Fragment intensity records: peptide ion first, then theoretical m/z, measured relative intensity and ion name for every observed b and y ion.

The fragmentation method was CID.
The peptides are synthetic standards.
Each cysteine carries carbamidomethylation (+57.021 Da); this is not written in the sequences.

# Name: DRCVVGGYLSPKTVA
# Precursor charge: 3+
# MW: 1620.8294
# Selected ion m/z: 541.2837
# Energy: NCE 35
#peak_mz, RelativeIntensity, Ion
258.163, 1, y5^2+
301.679, 2, y6^2+
315.655, 1, b5^2+
358.221, 3, y7^2+
439.753, 4, y8^2+
454.208, 9, b8^2+
468.263, 2, y9^2+
496.774, 12, y10^2+
510.750, 30, b9^2+
515.319, 14, y5
554.266, 11, b10^2+
602.351, 16, y6
630.303, 3, b5
666.840, 2, b12^2+
715.435, 5, y7
717.364, 24, b13^2+
744.346, 1, b7
766.898, 100, b14^2+
907.409, 4, b8
1020.493, 1, b9

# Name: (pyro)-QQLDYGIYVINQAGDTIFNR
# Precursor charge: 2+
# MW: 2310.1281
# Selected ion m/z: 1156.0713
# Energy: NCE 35
#peak_mz, RelativeIntensity, Ion
353.182, 3, b3
436.230, 20, y3
468.209, 13, b4
549.314, 10, y4
568.278, 4, y10^2+
631.272, 21, b5
650.362, 20, y5
674.354, 4, y12^2+
688.294, 46, b6
755.886, 7, y13^2+
765.389, 17, y6
801.378, 66, b7
812.428, 4, y14^2+
822.410, 52, y7
840.939, 9, y15^2+
893.448, 41, y8
922.471, 20, y16^2+
964.441, 59, b8
979.984, 24, y17^2+
1021.506, 37, y9
1036.526, 13, y18^2+
1063.510, 55, b9
1100.555, 17, y19^2+
1135.549, 100, y10
1176.594, 28, b10
1248.633, 63, y11
1290.636, 6, b11
1347.702, 40, y12
1418.695, 17, b12
1489.732, 44, b13
1510.765, 62, y13
1546.754, 5, b14
1623.849, 4, y14
1661.781, 6, b15
1680.870, 14, y15
1762.828, 8, b16
1875.912, 3, b17

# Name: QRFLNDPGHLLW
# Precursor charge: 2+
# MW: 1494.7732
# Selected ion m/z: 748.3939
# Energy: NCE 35
#peak_mz, RelativeIntensity, Ion
285.167, 1, b2
318.181, 3, y2
533.265, 14, b9^2+
545.319, 1, b4
568.324, 3, y4
589.807, 50, b10^2+
646.349, 81, b11^2+
659.362, 5, b5
684.365, 1, y11^2+
722.398, 88, y6
774.389, 100, b6
837.425, 2, y7
928.464, 2, b8
951.468, 2, y8
1065.522, 5, b9
1178.607, 4, b10
1211.621, 2, y10

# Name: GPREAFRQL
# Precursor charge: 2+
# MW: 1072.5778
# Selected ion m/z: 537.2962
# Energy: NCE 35
#peak_mz, RelativeIntensity, Ion
311.183, 8, b3
382.208, 8, y6^2+
407.720, 100, b7^2+
416.262, 27, y3
440.225, 19, b4
460.259, 15, y7^2+
471.749, 92, b8^2+
508.785, 15, y8^2+
511.262, 15, b5
563.330, 15, y4
634.367, 31, y5
658.331, 27, b6
763.410, 35, y6
814.432, 8, b7

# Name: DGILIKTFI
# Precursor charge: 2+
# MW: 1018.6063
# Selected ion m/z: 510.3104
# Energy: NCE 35
#peak_mz, RelativeIntensity, Ion
173.056, 3, b2
254.660, 2, y4^2+
279.170, 21, y2
286.140, 37, b3
311.202, 2, y5^2+
367.744, 8, y6^2+
371.229, 17, b7^2+
380.218, 13, y3
399.224, 67, b4
424.286, 14, y7^2+
444.763, 27, b8^2+
452.797, 4, y8^2+
621.397, 100, y5
640.403, 3, b6
734.481, 90, y6
741.451, 22, b7
888.519, 45, b8